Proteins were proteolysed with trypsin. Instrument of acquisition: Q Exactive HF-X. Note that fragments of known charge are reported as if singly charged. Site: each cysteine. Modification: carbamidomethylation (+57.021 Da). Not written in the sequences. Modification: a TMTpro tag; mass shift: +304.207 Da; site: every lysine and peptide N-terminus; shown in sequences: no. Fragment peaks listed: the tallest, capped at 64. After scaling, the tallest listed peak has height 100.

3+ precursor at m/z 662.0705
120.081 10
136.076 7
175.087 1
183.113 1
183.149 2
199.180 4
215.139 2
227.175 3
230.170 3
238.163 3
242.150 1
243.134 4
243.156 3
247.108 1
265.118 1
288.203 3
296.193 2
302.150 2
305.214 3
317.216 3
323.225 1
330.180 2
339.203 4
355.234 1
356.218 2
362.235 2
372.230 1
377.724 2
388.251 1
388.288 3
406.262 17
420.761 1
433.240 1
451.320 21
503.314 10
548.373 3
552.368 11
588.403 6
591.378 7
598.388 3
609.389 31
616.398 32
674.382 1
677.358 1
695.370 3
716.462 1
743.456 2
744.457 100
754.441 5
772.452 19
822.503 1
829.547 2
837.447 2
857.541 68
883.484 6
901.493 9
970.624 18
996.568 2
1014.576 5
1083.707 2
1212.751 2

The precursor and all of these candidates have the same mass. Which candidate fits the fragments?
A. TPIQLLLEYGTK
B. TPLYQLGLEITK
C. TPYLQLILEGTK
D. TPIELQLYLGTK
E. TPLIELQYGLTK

Select A (TPIQLLLEYGTK).

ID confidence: 0.99
Fragment matches:
136.076,immonium Y
199.180,internal LL-CO
215.139,internal LE-CO
227.175,internal LL
242.150,internal IQ
243.134,internal LE
296.193,y3-H2O++
305.214,cleaved tag
339.203,internal PIQ
355.234,internal IQL
356.218,internal LLE
377.724,y4-H2O++
406.262,b1
451.320,y1
503.314,b2
552.368,y2
588.403,a3
591.378,y3-H2O
598.388,b3-H2O
609.389,y3
616.398,b3
716.462,a4
744.457,b4
754.441,y4-H2O
772.452,y4
829.547,a5
857.541,b5
883.484,y5-H2O
901.493,y5
970.624,b6
996.568,y6-H2O
1014.576,y6
1083.707,b7
1212.751,b8